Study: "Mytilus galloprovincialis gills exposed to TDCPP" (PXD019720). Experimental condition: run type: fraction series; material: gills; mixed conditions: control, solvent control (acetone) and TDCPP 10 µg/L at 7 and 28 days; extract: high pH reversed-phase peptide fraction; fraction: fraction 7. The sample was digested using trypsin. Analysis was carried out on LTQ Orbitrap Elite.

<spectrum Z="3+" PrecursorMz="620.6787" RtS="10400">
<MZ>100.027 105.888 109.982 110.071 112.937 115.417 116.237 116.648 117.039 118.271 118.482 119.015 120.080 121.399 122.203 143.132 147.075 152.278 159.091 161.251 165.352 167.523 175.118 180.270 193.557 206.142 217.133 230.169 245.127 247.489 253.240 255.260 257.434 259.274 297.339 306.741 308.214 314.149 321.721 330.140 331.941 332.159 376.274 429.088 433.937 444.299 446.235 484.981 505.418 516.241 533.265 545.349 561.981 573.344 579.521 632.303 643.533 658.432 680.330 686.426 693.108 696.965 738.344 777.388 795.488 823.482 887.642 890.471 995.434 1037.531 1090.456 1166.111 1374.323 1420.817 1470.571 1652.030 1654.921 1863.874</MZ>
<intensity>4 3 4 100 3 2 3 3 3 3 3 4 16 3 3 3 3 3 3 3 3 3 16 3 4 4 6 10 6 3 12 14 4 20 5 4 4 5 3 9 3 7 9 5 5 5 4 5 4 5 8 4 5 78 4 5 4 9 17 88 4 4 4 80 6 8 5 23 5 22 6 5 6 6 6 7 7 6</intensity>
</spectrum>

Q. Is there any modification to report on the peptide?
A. Yes, it carries a TMT 6/10/11-plex tag on the N-terminus.

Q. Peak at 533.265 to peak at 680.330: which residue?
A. The residue matching the gap of 147.065 is phenylalanine (F), residue mass 147.068.

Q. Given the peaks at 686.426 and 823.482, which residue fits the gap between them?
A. The residue mass of histidine (H) is 137.059, which matches the gap of 137.056.

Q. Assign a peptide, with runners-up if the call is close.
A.
#1 [TMT6plex]-TIEIHFLPFSVGDR - firm

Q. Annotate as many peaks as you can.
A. 175.118 = y1; 446.235 = y4; 533.265 = y5; 680.330 = y6; 777.388 = y7; 890.471 = y8; 1037.531 = y9; 444.299 = b2; 573.344 = b3; 686.426 = b4; 823.482 = b5; 330.140 = y3-17; 516.241 = y5-17; 332.159 = y6-17^2; 545.349 = a3; 658.432 = a4; 795.488 = a5; 217.133 = internal-PF-28; 245.127 = internal-PF; 110.071 = immonium H; 120.080 = immonium F; 230.169 = whole tag

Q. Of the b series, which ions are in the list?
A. b2, b3, b4 and b5.

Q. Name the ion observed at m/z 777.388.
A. The annotation at m/z 777.388 is y7, which stands for the last 7 residues (PFSVGDR), charge 1+.

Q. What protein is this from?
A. Calponin-homology (CH) domain-containing protein (MGAL_10B049291, A0A8B6DES3), residues 2104 to 2117.

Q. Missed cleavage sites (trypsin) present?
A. Count: 0.